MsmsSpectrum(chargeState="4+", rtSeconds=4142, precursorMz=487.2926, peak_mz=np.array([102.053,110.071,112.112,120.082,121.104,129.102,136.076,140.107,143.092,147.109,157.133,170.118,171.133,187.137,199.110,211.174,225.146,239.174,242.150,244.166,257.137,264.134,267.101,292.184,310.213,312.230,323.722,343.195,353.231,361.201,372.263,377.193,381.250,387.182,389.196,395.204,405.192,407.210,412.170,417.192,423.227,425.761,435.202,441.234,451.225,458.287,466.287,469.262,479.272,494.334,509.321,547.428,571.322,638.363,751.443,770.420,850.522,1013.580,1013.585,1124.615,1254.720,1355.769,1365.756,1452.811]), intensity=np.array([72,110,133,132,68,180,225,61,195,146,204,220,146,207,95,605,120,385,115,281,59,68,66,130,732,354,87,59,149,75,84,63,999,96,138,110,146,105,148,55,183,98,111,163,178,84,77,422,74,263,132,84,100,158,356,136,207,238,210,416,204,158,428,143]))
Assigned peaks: 244.166: y2; 372.263: y3; 509.321: y4; 638.363: y5; 751.443: y6; 850.522: y7; 425.761: y7 2+; 1013.580: y8; 571.322: y9 2+; 1254.720: y10; 1355.769: y11; 1452.811: y12; 140.107: b1; 239.174: b2; 310.213: b3; 381.250: b4; 494.334: b5; 129.102: y1-H2O; 1124.615: y9-NH3; 112.112: a1; 199.110: PT internal; 242.150: IQ internal; 343.195: TIQ internal; 377.193: EHK-H2O internal; 395.204: EHK internal; 110.071: imm. H; 136.076: imm. Y
Shortlist:
- (+26.02)-IVAALPTIQYVLEHKPK: 0.90
Cleavages seen: 15 of 16
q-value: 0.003
Precursor neutral mass: 1945.141 Da

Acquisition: Proteolysis: trypsin.